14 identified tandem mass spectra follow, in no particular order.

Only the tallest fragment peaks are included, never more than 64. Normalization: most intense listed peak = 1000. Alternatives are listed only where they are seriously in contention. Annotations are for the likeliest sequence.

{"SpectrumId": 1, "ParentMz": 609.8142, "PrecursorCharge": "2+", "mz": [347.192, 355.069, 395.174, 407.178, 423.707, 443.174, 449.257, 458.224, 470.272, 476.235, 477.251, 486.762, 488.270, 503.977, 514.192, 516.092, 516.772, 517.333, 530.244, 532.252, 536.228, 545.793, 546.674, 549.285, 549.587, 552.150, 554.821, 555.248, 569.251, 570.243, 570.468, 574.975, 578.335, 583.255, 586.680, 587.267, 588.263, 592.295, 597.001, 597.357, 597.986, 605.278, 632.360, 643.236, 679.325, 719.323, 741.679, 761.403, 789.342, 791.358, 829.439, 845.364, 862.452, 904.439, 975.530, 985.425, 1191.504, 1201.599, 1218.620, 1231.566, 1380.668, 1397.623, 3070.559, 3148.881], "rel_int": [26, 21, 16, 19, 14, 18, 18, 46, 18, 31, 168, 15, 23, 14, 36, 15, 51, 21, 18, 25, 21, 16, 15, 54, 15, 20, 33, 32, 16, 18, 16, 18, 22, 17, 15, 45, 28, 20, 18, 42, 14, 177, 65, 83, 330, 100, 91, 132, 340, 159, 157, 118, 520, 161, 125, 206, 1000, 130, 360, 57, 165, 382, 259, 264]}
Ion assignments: 862.452 is y7, 1218.620 is p, 761.403 is y6, 975.530 is y8, 632.360 is y5, 458.224 is b5, 587.267 is b6, 488.270 is y8²⁺, 517.333 is y4, 569.251 is b6-H2O
Proposed peptide: GGELTEDELKK
Estimated probability: 0.99
Calculated mass: 1217.6139 Da | Share of listed intensity explained: 21% | Organism: Clostridioides difficile

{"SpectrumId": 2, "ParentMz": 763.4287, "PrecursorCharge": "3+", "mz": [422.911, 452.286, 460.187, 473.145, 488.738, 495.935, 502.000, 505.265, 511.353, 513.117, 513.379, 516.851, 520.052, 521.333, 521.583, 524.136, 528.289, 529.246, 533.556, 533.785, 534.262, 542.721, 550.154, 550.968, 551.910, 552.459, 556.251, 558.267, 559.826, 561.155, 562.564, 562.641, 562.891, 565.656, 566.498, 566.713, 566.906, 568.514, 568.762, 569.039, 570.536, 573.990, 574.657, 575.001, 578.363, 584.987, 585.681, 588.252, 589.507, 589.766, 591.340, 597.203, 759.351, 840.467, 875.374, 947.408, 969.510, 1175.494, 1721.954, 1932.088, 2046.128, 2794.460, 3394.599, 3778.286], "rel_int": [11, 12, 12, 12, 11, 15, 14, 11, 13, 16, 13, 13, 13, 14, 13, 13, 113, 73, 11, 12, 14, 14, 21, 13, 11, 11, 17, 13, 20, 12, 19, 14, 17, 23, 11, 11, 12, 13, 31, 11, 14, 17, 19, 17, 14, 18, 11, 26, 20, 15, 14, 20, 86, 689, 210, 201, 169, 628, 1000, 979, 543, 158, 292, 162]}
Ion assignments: 1721.954 is y15, 1932.088 is y17, 840.467 is y7, 2046.128 is y18, 969.510 is y8, 528.289 is y4, 452.286 is int. PLLQ
Proposed peptide: IENPLPLLQTTVEPSKPQQR
Estimated probability: 0.90
Calculated mass: 2287.2536 Da | Share of listed intensity explained: 58% | Organism: Clostridioides difficile

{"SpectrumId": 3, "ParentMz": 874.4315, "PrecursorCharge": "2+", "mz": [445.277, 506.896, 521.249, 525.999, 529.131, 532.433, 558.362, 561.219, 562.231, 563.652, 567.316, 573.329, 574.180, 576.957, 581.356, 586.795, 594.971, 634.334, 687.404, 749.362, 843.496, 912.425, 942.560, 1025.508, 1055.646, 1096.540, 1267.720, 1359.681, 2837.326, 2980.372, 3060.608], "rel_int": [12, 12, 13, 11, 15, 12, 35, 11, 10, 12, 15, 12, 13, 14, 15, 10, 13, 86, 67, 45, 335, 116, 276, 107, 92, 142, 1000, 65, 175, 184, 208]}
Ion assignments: 1096.540 is y9, 912.425 is y7, 1025.508 is y8, 634.334 is y5, 749.362 is y6, 521.249 is y4
Proposed peptide: FFQTQALYDINTMR
Estimated probability: 0.90
Calculated mass: 1746.8399 Da | Share of listed intensity explained: 16% | Organism: Clostridioides difficile

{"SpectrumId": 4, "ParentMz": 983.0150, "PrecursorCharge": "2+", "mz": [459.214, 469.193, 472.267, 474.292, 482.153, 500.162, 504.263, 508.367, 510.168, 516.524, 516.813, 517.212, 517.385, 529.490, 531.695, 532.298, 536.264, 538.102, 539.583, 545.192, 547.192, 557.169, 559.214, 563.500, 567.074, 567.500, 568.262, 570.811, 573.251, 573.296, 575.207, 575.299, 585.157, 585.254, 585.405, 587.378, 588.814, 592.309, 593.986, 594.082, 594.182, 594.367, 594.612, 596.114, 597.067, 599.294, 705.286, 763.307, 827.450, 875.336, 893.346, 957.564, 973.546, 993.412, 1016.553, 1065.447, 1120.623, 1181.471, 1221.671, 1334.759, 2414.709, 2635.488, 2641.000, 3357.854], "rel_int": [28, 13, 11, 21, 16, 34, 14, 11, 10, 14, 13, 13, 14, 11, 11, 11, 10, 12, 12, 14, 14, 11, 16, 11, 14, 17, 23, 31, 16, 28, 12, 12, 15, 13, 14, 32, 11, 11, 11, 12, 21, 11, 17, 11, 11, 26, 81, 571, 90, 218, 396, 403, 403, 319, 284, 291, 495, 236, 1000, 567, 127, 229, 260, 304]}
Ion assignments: 1221.671 is y10, 1334.759 is y11, 1120.623 is y9, 957.564 is y8, 827.450 is y7-NH3, 500.162 is b5-H2O, 587.378 is y5, 474.292 is y4
Proposed peptide: EDASDILTYLQELDVIK
Estimated probability: 0.90
Calculated mass: 1963.9990 Da | Share of listed intensity explained: 38% | Organism: Clostridioides difficile

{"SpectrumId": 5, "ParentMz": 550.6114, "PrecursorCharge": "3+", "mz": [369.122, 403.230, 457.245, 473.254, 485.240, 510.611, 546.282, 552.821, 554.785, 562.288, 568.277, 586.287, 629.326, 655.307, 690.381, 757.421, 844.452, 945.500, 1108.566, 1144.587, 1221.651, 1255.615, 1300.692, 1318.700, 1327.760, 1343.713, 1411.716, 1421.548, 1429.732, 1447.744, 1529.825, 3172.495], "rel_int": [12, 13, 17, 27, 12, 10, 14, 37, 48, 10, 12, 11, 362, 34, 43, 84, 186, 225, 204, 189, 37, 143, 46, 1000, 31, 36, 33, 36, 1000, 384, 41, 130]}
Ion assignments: 1429.732 is y12-H2O, 1318.700 is y11, 1447.744 is y12, 629.326 is y5, 945.500 is y8, 1108.566 is y9, 844.452 is y7, 757.421 is y6, 554.785 is y9²⁺, 1300.692 is y11-H2O, 690.381 is int. PLYTSK, 1221.651 is y10, 473.254 is y8²⁺, 403.230 is y3, 562.288 is int. PLYTS
Proposed peptide: AMEPLYTSKPELDR
Estimated probability: 0.99
Calculated mass: 1648.8131 Da | Share of listed intensity explained: 82% | Organism: Clostridioides difficile

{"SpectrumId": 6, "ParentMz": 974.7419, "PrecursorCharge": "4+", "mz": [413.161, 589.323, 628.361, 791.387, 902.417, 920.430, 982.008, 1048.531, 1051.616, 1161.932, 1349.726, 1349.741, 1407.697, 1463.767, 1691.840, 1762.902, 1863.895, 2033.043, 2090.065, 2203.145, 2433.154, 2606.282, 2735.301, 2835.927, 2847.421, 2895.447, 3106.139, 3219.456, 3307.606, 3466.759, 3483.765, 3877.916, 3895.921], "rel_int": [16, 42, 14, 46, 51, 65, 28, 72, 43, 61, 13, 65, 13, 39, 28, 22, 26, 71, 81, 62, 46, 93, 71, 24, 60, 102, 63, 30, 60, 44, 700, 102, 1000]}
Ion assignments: 3895.921 is p, 3483.765 is y32, 2606.282 is b25, 2090.065 is b20, 1048.531 is y9, 2033.043 is b19, 2735.301 is b26, 920.430 is y8, 2203.145 is b21, 1161.932 is y32³⁺, 3307.606 is b31, 902.417 is y8-H2O, 791.387 is y7, 2433.154 is y23, 3466.759 is y32-NH3, 589.323 is y5, 1463.767 is b13, 1863.895 is y17, 1762.902 is b16, 413.161 is b4, 628.361 is int. PQFVR, 1349.726 is b12
Proposed peptide: MSGHPQFVRPLVNPMAQAAGLSNSDELKESDEEAIK
Estimated probability: 0.90
Calculated mass: 3894.8880 Da | Share of listed intensity explained: 83% | Organism: Clostridioides difficile

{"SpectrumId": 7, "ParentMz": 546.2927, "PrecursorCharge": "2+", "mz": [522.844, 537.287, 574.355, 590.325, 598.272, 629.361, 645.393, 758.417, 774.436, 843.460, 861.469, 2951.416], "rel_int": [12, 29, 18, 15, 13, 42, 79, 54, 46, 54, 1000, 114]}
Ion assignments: 861.469 is y8, 645.393 is y6, 843.460 is y8-H2O, 774.436 is y7, 537.287 is p-H2O²⁺, 574.355 is y5
Proposed peptide: VMSEANTLVK
Estimated probability: 0.90
Calculated mass: 1090.5692 Da | Share of listed intensity explained: 83% | Organism: Clostridioides difficile

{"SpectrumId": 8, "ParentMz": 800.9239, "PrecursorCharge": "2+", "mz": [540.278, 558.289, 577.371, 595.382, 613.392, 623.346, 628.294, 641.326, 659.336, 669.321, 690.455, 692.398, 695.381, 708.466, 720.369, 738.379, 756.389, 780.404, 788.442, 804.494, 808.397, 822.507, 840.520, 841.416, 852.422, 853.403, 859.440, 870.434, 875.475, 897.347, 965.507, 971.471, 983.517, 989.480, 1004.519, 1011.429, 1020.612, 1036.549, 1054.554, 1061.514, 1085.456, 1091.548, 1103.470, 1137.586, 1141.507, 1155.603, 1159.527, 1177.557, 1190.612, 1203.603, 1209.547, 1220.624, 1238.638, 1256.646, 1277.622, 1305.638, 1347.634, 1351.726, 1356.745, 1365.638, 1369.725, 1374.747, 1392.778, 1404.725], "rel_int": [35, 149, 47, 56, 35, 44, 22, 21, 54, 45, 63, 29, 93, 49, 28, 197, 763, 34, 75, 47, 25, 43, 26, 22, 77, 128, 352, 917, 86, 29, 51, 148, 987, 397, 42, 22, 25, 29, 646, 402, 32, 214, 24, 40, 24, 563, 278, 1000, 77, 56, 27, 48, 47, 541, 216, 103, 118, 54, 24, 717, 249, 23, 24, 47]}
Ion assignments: 1091.548 is y10, 1305.638 is y12, 875.475 is y8, 1190.612 is y11, 788.442 is y7, 1404.725 is y13, 1004.519 is y9
Proposed peptide: VPVDVSESPGFVVNR
Estimated probability: 0.90
Calculated mass: 1599.8257 Da | Share of listed intensity explained: 6% | Organism: Clostridioides difficile

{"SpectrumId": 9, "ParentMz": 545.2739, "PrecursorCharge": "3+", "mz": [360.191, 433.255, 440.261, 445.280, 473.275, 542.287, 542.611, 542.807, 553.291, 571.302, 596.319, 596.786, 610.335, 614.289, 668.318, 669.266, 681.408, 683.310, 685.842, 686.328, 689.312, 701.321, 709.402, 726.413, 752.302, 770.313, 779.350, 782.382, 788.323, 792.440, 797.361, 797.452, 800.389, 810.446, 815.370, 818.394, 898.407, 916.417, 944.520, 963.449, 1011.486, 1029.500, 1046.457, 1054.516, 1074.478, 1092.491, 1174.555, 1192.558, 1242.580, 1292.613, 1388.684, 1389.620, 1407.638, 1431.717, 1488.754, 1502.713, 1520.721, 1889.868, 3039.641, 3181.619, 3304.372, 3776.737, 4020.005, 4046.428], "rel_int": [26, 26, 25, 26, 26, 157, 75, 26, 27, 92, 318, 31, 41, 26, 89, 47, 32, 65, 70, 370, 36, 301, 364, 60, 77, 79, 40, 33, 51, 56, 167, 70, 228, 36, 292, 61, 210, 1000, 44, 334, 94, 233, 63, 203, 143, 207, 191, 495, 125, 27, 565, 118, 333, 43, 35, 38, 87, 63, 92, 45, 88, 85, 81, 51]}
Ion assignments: 963.449 is y8, 1407.638 is y12, 701.321 is y6, 800.389 is y7, 1092.491 is y9, 1074.478 is y9-H2O, 1389.620 is y12-H2O, 1520.721 is y13, 683.310 is y6-H2O, 1502.713 is y13-H2O, 782.382 is y7-H2O, 1292.613 is y11, 614.289 is y5
Proposed peptide: ILDTVEYVSNEHSK
Estimated probability: 0.99
Calculated mass: 1632.7995 Da | Share of listed intensity explained: 22% | Organism: Clostridioides difficile

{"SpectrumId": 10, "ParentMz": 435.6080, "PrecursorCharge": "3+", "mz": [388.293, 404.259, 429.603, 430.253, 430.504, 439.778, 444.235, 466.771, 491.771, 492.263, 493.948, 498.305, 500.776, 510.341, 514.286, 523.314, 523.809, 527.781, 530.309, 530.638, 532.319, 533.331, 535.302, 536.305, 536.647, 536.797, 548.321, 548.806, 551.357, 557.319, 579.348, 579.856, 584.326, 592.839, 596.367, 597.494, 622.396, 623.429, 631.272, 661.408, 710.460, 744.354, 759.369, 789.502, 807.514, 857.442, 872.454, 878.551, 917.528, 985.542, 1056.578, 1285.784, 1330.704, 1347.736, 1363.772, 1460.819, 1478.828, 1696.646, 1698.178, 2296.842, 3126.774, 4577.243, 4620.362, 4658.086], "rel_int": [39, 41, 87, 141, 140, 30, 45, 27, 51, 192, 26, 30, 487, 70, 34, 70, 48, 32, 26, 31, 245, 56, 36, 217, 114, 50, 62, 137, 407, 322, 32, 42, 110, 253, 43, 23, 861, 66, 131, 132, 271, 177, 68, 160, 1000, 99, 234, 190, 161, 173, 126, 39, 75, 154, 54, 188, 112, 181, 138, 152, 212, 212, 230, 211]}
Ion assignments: 807.514 is y7, 710.460 is y6, 532.319 is y10²⁺, 878.551 is y8, 789.502 is y7-H2O, 661.408 is int. PSLHII, 429.603 is p-H2O³⁺, 523.314 is b10²⁺, 510.341 is y4, 623.429 is y5, 548.321 is int. PSLHI, 523.809 is y10-NH3²⁺, 596.367 is y11²⁺, 579.856 is b11²⁺, 404.259 is y7²⁺, 498.305 is b5, 439.778 is y8²⁺, 466.771 is b9²⁺
Proposed peptide: LKANAPSLHIIK
Estimated probability: 0.99
Calculated mass: 1303.7976 Da | Share of listed intensity explained: 27% | Organism: Clostridioides difficile

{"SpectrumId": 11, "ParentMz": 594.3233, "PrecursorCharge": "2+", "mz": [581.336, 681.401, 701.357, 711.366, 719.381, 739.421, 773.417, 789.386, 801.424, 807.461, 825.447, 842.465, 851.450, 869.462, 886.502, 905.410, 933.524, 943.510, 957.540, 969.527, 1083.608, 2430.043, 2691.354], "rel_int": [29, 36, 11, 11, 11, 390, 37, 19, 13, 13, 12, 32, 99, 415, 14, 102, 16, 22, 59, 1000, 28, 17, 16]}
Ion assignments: 869.462 is y9-NH3, 957.540 is y10, 773.417 is y8, 886.502 is y9
Proposed peptide: VMALGGLNEVGK
Estimated probability: 0.90
Calculated mass: 1186.6380 Da | Share of listed intensity explained: 22% | Organism: Clostridioides difficile

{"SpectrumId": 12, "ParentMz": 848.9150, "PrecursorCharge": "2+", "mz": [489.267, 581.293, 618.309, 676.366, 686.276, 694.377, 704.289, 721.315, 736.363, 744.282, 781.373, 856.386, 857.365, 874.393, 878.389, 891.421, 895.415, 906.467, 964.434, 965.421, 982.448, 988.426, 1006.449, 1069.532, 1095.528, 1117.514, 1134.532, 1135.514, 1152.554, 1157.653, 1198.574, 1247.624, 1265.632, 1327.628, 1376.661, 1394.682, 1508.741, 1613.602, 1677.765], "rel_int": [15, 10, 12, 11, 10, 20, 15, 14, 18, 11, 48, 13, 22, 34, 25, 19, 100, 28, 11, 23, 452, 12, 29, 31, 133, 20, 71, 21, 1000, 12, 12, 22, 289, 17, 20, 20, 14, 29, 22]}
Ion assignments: 1069.532 is y9, 906.467 is y8, 736.363 is y6, 1327.628 is y11, 1198.574 is y10
Proposed peptide: QQIEEYGIAEFNQK
Estimated probability: 0.90
Calculated mass: 1695.8104 Da | Share of listed intensity explained: 4% | Organism: Clostridioides difficile

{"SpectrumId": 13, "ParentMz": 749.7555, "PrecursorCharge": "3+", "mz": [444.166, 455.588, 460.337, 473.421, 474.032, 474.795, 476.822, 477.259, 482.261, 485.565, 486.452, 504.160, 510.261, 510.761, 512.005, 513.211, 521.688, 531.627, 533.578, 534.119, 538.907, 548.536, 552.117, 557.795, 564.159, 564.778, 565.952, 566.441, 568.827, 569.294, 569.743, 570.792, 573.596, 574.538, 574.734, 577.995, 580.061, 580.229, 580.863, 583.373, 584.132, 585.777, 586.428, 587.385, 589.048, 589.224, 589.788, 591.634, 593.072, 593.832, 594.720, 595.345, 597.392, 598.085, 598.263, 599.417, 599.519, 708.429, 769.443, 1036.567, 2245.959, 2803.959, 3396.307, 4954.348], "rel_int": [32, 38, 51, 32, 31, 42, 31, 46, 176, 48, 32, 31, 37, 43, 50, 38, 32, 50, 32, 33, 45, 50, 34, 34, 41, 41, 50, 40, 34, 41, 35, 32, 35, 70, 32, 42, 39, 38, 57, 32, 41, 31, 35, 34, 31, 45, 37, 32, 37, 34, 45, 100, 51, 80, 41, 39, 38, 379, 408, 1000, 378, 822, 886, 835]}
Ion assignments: 1036.567 is y9, 769.443 is b7, 708.429 is y6, 482.261 is y4, 595.345 is y5
Proposed peptide: GIDKEILIDTIEQALLTAYK
Estimated probability: 0.90
Calculated mass: 2246.2410 Da | Share of listed intensity explained: 29% | Organism: Clostridioides difficile

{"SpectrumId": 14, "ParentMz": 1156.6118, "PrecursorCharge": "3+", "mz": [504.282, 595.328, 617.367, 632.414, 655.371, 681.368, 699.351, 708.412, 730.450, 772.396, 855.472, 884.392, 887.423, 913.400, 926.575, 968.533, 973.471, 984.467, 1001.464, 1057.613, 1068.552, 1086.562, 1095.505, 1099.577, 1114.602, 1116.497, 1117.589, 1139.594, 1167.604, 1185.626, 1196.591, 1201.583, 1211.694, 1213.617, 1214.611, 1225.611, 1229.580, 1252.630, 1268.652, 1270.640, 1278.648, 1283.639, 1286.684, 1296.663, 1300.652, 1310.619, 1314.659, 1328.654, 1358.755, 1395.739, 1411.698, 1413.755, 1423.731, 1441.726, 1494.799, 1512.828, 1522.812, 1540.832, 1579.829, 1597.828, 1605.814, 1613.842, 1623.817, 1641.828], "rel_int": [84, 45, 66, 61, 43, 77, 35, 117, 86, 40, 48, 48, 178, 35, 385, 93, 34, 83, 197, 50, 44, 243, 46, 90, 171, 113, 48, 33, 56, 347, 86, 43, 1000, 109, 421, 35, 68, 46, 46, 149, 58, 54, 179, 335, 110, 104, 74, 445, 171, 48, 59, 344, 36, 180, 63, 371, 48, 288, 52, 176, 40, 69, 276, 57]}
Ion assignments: 1211.694 is y11, 1328.654 is b12, 1214.611 is b11, 926.575 is y8, 1623.817 is b15-H2O, 1441.726 is b13, 1358.755 is y12, 1300.652 is a12, 1310.619 is b12-H2O, 1099.577 is b10, 1196.591 is b11-H2O, 730.450 is y6, 504.282 is y4, 1613.842 is a15, 617.367 is y5, 1641.828 is b15, 1057.613 is y9, 595.328 is int. PGMPVI, 1423.731 is b13-H2O
Proposed peptide: IVDALQTSDRDNIVTPANWFPGMPVILPYPK
Estimated probability: 0.90
Calculated mass: 3466.7959 Da | Share of listed intensity explained: 44% | Organism: Clostridioides difficile

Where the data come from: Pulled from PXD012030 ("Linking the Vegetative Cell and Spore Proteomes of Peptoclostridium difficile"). The sample comes from Clostridioides difficile 630. The study compares the proteomes of Peptoclostridium difficile vegetative cells and spores. 15N-labelled vegetative cells are mixed with unlabelled spores for relative quantification of proteins shared or specific to each cell form. Sample conditions: strain: 630; method: 15N metabolic labelling; ZIC-HILIC fractionation; nanoLC FT-ICR MS/MS. Proteins were cut into peptides with trypsin.